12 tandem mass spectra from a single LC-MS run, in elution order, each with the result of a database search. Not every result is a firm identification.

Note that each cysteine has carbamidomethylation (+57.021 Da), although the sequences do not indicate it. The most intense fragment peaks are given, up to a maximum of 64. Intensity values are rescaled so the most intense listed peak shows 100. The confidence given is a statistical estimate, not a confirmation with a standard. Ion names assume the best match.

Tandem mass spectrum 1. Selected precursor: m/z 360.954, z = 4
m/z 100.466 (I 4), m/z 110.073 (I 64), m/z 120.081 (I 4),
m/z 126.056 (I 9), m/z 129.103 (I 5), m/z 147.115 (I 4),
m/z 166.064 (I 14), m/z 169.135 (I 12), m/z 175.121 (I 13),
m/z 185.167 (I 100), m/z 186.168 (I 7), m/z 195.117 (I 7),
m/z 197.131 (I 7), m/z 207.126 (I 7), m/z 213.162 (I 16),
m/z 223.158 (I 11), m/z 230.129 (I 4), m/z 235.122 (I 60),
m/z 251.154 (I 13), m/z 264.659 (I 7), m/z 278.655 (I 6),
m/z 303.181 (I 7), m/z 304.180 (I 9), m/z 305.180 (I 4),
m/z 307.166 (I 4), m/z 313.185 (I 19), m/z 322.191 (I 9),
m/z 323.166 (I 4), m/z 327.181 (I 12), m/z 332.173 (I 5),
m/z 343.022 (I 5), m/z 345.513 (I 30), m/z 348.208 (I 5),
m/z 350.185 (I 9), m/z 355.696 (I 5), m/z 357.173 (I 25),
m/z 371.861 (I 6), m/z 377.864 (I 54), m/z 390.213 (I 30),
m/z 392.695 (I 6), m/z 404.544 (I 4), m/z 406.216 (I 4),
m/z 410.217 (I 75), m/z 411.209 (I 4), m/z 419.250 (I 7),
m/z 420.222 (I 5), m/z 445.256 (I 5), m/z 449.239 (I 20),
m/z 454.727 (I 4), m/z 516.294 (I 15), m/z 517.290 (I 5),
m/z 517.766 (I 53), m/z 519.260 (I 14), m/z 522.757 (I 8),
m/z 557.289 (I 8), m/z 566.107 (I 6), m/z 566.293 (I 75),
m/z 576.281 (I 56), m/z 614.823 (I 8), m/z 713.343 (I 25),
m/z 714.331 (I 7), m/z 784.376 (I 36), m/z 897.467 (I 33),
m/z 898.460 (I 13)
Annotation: y1+ +R = 175.121; y3+ +GA = 303.181; y4+ +S = 390.213; y5+ +E = 519.260; y6+ +G = 576.281; y7+ +H = 713.343; y7++ = 357.173; y8+ +A = 784.376; y8++ = 392.695; y9+ +L = 897.467; y9++ = 449.239; y10++ +H = 517.766; y10+++ = 345.513; y11++ +P = 566.293; y11+++ = 377.864; y12++ +P = 614.823; y12+++ = 410.217; b2+ +IV = 213.162; y11-H2O++ = 557.289; b10-H2O++ = 517.290; a2+ = 185.167; internal-VP-CO = 169.135; internal-PP = 195.117; internal-VP = 197.131; internal-PH-CO = 207.126; internal-HL-CO = 223.158; internal-PH = 235.122; internal-HL = 251.154; internal-HLA = 322.191; internal-PPH = 332.173; internal-PHL = 348.208; imm(H) = 110.073; a2+ M+1 = 186.168
Ranking:
  IVPPHLAHGESGAR, confident
Theoretical neutral mass: 1439.7633 Da
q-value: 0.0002
Peptide ends: one end was not made by the enzyme

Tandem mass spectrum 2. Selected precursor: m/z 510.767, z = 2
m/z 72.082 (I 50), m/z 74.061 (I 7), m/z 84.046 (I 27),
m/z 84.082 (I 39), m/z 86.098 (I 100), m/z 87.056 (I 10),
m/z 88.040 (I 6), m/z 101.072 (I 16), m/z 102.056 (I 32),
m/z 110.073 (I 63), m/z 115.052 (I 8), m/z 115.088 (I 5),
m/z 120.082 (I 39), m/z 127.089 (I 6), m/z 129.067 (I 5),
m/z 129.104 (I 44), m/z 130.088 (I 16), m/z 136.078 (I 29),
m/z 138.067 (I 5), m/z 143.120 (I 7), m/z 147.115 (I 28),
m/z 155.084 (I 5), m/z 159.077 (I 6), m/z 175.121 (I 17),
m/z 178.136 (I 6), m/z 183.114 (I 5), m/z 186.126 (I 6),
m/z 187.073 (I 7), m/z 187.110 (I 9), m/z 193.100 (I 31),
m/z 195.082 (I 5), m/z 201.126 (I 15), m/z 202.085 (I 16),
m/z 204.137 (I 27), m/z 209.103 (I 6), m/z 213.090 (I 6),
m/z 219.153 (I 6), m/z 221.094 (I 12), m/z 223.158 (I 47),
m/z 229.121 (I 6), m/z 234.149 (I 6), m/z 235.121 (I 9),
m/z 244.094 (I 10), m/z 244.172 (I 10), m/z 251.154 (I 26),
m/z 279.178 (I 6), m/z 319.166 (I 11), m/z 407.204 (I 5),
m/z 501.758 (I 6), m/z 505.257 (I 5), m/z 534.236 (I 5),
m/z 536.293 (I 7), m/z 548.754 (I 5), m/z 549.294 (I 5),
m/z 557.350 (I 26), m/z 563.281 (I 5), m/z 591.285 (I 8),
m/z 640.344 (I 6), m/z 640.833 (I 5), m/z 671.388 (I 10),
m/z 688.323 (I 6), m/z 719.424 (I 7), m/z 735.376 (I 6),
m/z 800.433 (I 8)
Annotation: y1+ +R = 175.121; y5+ = 557.350; y5++ = 279.178; y6+ +N = 671.388; y7+ +E = 800.433; b2+ +GY = 221.094; a2+ = 193.100; prec-H2O++ = 501.758; imm(V) = 72.082; imm(E-H2O) = 84.046; imm(N) = 87.056; imm(E) = 102.056; imm(Y) = 136.078
Ranking:
  GYENPVVSR, tentative

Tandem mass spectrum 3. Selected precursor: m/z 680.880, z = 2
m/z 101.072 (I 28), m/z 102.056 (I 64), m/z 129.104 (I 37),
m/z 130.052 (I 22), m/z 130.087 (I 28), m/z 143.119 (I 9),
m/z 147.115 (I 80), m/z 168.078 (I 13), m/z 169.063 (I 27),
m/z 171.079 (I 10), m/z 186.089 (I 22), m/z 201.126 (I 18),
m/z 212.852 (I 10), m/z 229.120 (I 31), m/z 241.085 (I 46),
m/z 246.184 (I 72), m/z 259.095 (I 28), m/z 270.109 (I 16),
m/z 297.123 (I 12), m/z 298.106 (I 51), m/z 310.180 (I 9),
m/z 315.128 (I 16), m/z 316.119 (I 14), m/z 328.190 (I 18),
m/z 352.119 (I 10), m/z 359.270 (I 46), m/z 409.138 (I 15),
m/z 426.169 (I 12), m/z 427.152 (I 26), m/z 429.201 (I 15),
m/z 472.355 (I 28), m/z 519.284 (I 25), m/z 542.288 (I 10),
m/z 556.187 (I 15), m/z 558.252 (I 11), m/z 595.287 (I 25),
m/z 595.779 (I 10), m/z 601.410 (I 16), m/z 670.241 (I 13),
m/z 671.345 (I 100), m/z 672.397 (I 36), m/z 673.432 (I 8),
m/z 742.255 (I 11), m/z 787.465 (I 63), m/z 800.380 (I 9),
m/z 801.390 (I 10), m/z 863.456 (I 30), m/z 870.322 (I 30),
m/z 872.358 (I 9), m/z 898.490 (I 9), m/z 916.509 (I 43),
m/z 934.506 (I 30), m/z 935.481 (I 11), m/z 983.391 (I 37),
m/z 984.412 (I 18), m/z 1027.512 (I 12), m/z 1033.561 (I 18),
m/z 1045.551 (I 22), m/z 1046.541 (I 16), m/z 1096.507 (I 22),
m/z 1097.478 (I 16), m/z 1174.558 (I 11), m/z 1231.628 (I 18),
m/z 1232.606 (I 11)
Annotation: y1+ +K = 147.115; y5+ = 519.284; y9+ = 863.456; y11+ +VA = 1033.561; b2+ +EV = 229.120; b3+ +V = 328.190; y1-H2O+ = 129.104; y1-NH3+ = 130.087; b3-H2O+ = 310.180; a1+ = 102.056; a2+ = 201.126
Ranking:
  EVVVAGSSLPTSSK, leaning

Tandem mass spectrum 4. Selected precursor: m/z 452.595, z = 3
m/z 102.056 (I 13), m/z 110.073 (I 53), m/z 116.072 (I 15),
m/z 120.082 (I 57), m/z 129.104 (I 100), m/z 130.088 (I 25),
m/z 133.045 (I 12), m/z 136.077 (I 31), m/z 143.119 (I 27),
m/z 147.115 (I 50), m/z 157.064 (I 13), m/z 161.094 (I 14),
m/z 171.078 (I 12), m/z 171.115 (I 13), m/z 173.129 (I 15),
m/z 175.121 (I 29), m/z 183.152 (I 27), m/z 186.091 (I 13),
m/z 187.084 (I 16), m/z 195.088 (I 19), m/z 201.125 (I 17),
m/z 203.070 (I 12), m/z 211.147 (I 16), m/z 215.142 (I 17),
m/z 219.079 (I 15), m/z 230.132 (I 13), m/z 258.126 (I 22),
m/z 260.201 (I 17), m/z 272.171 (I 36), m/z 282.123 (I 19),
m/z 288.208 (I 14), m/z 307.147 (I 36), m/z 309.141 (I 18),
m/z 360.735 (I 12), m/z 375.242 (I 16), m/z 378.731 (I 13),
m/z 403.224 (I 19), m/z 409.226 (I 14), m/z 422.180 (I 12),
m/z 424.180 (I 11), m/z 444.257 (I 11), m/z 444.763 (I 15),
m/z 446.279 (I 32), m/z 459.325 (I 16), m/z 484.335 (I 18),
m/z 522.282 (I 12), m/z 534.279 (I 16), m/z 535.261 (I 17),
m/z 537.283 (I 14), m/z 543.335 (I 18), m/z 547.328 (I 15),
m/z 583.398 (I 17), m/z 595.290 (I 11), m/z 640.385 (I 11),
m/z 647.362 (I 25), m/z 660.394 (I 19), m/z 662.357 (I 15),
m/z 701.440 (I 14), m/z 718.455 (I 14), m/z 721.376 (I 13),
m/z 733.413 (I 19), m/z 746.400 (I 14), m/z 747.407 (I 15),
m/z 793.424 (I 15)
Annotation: y1+ +R = 175.121; y3+ +IS = 375.242; y4+ +A = 446.279; y5+ +P = 543.335; y5++ = 272.171; b2+ +LT = 215.142; b4+ +HG = 409.226; imm(H) = 110.073; imm(F) = 120.082
Ranking:
  LTHGIFSGPAISR, fairly confident
Theoretical neutral mass: 1354.7357 Da
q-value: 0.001
Peptide ends: one end was not made by the enzyme

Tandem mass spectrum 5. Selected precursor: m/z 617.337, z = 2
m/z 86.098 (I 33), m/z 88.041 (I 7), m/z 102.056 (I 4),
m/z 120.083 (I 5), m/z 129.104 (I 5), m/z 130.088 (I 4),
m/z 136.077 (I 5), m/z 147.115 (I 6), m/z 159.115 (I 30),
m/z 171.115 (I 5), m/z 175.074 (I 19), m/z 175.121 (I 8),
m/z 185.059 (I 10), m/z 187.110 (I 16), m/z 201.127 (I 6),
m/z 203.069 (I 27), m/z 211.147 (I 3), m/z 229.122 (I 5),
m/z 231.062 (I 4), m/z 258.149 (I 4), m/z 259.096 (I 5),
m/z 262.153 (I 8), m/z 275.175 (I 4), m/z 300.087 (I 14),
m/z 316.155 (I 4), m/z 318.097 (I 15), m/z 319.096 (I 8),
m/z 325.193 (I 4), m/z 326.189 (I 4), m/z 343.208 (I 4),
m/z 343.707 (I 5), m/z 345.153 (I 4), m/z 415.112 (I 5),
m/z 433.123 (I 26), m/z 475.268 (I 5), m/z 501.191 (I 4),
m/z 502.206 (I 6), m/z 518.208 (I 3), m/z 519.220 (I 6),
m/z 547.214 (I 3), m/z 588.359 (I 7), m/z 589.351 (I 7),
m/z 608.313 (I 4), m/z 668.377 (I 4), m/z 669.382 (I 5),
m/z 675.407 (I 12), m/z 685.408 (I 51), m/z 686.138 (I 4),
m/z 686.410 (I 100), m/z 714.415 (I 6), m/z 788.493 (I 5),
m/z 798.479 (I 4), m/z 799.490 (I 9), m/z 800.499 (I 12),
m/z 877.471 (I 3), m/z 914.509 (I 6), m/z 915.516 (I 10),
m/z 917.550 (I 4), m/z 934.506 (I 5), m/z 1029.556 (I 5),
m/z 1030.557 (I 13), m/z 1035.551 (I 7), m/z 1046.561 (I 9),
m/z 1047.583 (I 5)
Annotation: y1+ +R = 175.121; y6+ = 714.415; y7+ +Y = 877.471; y8+ +G = 934.506; y9+ +T = 1035.551; a2+ = 171.115; prec-H2O++ = 608.313; imm(L/I) = 86.098; imm(E) = 102.056; imm(Y) = 136.077
Ranking:
  TPTGYIESLPR, leaning

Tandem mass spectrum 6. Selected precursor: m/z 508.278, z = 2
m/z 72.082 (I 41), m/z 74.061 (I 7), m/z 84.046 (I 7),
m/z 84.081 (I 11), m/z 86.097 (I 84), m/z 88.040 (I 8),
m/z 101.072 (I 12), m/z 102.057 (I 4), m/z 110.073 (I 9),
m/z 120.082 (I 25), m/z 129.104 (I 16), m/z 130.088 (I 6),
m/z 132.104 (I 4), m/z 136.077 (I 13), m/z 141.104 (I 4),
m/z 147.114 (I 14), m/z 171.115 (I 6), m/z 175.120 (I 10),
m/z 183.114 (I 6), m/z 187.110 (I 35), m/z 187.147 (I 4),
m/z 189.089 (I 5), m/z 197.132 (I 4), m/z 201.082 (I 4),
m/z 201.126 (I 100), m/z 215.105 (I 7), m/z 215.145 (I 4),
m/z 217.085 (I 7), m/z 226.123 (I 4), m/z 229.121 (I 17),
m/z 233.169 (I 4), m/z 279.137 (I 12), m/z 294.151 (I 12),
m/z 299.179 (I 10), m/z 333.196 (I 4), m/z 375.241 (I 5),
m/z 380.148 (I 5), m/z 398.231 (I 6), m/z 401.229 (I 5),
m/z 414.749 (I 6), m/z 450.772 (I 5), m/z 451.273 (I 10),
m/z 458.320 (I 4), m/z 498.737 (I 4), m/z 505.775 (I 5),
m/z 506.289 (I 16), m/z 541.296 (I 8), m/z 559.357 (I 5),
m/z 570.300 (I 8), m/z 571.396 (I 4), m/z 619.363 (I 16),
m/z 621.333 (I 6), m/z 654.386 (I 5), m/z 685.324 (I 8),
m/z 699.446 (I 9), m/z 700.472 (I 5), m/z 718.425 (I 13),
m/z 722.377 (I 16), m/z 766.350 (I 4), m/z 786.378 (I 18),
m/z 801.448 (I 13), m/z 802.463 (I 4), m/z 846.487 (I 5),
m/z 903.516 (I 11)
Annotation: y1+ +K = 147.114; y2+ +W = 333.196; y4+ +HA = 541.296; y5+ +L = 654.386; y6+ +F = 801.448; y6++ = 401.229; b2+ +DV = 215.105; y1-H2O+ = 129.104; y1-NH3+ = 130.088; a1+ = 88.040; a2+ = 187.110; imm(V) = 72.082; imm(K-NH3) = 84.081; imm(L/I) = 86.097; imm(H) = 110.073; imm(F) = 120.082
Ranking:
  DVFLHAWK, tentative

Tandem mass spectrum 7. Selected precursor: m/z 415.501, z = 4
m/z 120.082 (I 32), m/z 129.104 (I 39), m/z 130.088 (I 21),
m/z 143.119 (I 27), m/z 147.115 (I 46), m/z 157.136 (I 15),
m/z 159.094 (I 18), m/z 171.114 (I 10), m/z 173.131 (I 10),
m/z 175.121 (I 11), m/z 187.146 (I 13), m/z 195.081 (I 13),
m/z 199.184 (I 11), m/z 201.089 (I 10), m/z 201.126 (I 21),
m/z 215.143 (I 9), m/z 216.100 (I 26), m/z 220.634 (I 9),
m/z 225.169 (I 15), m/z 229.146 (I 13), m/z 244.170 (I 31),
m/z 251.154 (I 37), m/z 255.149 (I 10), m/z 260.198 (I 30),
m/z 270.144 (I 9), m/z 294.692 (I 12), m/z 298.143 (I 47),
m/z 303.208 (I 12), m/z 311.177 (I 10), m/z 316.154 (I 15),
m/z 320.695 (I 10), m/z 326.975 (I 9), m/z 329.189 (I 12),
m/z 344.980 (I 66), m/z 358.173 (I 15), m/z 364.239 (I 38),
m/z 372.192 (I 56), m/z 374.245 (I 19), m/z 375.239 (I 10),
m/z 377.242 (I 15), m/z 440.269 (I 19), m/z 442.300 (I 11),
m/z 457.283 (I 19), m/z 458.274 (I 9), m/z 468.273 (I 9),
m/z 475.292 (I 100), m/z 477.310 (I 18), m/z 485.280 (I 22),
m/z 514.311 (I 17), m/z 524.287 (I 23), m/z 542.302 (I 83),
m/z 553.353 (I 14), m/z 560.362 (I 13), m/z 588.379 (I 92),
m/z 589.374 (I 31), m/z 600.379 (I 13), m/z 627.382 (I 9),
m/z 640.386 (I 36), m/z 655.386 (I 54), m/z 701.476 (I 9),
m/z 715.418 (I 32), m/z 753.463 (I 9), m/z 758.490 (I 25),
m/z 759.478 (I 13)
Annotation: y1+ +K = 147.115; y3+ +GV = 303.208; y4+ +H = 440.269; y4++ = 220.634; y5+ +I = 553.353; y6+ +S = 640.386; y6++ = 320.695; y7+ +L = 753.463; y7++ = 377.242; b2+ +LH = 251.154; b3+ +L = 364.239; y1-H2O+ = 129.104; y1-NH3+ = 130.088; y9-H2O++ = 468.273; b5-H2O+ = 560.362
Ranking:
  LHLLTQEALSIHGVK, confident
Theoretical neutral mass: 1657.9515 Da
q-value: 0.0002
Peptide ends: one end was not made by the enzyme

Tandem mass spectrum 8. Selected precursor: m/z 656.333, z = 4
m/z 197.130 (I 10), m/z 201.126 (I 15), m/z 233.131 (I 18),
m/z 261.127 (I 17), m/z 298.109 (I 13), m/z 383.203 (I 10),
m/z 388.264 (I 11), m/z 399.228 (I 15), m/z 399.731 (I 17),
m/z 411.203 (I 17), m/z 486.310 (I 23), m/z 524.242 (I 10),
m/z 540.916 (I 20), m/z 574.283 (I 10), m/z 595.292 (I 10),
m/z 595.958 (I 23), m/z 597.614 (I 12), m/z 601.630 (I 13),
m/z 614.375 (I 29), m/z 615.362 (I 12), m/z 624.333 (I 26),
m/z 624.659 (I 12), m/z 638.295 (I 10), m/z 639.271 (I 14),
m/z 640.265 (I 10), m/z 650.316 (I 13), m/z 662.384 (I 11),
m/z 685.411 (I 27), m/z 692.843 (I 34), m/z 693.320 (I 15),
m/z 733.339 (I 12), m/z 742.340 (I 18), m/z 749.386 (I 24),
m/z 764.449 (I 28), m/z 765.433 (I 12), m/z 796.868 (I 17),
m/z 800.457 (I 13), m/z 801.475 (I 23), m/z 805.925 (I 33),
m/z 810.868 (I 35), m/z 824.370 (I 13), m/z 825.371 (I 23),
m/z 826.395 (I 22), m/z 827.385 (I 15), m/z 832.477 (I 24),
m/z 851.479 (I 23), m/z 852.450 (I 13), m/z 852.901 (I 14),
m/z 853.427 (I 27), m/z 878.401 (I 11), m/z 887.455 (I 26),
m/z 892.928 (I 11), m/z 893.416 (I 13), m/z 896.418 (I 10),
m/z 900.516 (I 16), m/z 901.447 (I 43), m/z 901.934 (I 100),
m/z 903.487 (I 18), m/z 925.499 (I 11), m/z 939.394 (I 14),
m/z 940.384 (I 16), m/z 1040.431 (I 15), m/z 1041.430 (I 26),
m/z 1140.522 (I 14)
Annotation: no assignments
Ranking: unassigned

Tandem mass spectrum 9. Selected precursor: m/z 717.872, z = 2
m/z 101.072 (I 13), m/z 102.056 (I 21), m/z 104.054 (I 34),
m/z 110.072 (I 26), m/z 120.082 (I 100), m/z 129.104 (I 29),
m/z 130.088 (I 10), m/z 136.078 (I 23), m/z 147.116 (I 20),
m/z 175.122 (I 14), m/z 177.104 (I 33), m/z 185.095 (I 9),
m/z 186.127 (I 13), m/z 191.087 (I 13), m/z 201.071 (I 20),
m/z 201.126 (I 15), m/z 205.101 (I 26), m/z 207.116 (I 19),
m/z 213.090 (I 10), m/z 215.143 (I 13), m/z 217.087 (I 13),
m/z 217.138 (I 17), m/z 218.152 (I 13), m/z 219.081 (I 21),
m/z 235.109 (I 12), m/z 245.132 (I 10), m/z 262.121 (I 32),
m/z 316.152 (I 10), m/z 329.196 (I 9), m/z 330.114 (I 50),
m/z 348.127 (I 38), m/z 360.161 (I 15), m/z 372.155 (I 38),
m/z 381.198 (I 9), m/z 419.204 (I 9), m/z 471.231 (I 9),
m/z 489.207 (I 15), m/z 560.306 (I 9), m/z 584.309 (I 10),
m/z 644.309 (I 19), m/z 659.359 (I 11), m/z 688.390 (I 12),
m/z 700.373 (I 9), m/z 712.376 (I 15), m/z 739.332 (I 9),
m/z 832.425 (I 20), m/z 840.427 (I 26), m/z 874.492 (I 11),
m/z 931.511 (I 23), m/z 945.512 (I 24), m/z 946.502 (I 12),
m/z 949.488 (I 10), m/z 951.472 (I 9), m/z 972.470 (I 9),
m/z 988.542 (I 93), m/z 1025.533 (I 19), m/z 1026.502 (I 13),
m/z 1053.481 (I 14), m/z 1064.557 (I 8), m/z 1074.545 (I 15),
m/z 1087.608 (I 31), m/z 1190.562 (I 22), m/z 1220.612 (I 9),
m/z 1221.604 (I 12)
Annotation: y1+ +K = 147.116; y2+ +A = 218.152; y6+ = 688.390; y8+ +SV = 874.492; y9+ +G = 931.511; y10+ +G = 988.542; y11+ +V = 1087.608; b2+ +MS = 219.081; b3+ +E = 348.127; y1-H2O+ = 129.104; y1-NH3+ = 130.088; y2-NH3+ = 201.126; b2-H2O+ = 201.071; b3-H2O+ = 330.114; a2+ = 191.087; internal-SEV = 316.152; imm(E) = 102.056; imm(M) = 104.054
Ranking:
  MSEVGGSVEDLIAK, confident
Theoretical neutral mass: 1433.7072 Da
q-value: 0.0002
Peptide ends: one end was not made by the enzyme

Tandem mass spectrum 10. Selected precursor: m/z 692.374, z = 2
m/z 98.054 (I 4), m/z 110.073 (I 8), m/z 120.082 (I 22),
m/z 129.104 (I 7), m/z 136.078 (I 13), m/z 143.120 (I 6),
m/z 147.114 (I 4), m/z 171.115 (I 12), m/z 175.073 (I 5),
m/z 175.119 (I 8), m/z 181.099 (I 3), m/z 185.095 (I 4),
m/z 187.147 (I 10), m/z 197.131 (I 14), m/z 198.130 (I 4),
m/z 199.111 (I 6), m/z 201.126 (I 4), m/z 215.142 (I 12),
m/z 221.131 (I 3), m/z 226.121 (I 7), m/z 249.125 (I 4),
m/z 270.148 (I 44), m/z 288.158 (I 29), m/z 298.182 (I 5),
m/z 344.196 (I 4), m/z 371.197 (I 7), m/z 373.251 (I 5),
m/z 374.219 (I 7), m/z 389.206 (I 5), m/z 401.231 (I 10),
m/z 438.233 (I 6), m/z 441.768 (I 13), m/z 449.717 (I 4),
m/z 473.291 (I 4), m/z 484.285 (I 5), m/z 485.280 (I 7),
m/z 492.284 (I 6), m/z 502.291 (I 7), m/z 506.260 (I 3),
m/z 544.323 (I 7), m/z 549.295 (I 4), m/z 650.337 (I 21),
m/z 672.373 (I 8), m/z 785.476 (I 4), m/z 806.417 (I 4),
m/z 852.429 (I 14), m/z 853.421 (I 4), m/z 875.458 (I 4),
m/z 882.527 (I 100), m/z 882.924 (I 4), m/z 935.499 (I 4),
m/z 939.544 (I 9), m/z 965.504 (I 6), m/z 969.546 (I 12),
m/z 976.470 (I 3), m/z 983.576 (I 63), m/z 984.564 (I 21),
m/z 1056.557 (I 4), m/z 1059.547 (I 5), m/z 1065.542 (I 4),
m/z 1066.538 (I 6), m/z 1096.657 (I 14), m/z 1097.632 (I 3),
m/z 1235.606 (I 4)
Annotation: y1+ +K = 147.114; y4+ +MVE = 506.260; y8+ = 852.429; y9+ +I = 965.504; y10+ +T = 1066.538; b2+ +GI = 171.115; y1-H2O+ = 129.104; a2+ = 143.120; imm(F) = 120.082
Ranking:
  GIFTISTASMVEK, leaning

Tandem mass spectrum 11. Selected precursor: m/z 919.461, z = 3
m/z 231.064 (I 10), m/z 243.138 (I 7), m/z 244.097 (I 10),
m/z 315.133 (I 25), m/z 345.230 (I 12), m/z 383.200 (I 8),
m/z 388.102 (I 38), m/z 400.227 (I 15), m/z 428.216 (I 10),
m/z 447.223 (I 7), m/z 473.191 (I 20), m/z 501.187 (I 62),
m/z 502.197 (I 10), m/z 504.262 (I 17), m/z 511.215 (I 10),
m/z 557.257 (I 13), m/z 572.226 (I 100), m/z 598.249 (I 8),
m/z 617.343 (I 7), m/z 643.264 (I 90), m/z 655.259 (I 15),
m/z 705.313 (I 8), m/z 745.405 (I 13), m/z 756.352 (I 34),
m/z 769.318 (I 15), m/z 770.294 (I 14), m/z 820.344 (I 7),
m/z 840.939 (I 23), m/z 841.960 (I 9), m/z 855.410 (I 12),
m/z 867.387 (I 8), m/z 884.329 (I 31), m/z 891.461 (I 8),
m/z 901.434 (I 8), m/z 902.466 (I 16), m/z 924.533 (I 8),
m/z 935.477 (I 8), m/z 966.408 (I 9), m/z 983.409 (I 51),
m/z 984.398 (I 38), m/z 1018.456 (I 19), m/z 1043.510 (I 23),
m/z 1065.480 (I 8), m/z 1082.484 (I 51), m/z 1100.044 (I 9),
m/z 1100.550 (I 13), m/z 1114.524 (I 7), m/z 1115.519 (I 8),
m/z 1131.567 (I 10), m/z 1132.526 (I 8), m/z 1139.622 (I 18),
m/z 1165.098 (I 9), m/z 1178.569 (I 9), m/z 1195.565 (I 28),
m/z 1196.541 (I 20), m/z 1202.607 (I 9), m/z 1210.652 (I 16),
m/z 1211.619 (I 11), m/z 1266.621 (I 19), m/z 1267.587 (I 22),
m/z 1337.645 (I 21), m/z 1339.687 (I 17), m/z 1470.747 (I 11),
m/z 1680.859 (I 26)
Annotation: y8+ = 924.533; y10+ +SQ = 1139.622; y11+ +A = 1210.652; y12+ +E = 1339.687; y13+ +M = 1470.747; y15+ +PL = 1680.859; y15++ = 840.939; y16++ +T = 891.461; y19++ +GCS = 1043.510; y20++ +L = 1100.044; b4+ = 315.133; b5+ +I = 428.216; b6+ +E = 557.257; b13-H2O+ = 1267.587; y20++ M+1 = 1100.550
Ranking:
  AGADIELGCSTPLMEASQEGHLELVK at M+1, fairly confident
Theoretical neutral mass: 2754.3204 Da

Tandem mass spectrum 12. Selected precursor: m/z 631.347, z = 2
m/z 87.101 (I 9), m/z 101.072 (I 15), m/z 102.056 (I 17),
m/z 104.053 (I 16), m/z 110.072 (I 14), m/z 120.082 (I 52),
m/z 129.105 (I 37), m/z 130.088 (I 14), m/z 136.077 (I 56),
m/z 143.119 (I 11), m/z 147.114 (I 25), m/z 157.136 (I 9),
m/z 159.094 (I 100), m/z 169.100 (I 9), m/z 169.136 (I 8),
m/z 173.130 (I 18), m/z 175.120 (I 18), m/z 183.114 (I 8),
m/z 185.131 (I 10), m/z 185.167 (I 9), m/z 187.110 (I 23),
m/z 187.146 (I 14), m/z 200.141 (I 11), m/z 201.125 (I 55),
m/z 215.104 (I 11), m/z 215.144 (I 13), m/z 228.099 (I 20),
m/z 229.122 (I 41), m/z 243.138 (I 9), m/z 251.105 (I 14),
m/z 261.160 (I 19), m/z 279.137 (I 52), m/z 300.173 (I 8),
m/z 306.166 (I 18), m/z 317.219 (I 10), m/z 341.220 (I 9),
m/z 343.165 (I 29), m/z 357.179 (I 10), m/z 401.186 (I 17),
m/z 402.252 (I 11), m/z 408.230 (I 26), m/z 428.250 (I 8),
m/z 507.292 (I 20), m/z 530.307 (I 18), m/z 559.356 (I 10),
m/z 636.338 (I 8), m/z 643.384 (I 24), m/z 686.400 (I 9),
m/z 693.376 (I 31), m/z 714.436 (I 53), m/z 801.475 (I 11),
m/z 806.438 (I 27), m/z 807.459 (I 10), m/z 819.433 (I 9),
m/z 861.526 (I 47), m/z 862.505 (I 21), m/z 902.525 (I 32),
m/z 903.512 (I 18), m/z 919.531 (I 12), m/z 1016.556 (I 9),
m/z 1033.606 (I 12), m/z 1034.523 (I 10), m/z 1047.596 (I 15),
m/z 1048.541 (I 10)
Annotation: y1+ +R = 175.120; y3+ +LN = 402.252; y4+ +Q = 530.307; y5+ +L = 643.384; y6+ +A = 714.436; b2+ +DV = 215.104; b3+ +W = 401.186; a2+ = 187.110; imm(Q) = 101.072; imm(F) = 120.082; imm(W) = 159.094
Ranking:
  DVWFALQLNR, fairly confident
Theoretical neutral mass: 1260.6615 Da
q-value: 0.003
Peptide ends: one end was not made by the enzyme

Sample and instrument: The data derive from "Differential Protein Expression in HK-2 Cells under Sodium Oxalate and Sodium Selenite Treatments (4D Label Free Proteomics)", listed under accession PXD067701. The sample was prepared from Homo sapiens. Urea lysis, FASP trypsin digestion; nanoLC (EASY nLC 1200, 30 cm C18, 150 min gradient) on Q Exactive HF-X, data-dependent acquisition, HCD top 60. Sample conditions: strain: HK-2; material: cells; treatment: sodium oxalate. Peptides were generated by digestion with trypsin. Fragmentation by HCD.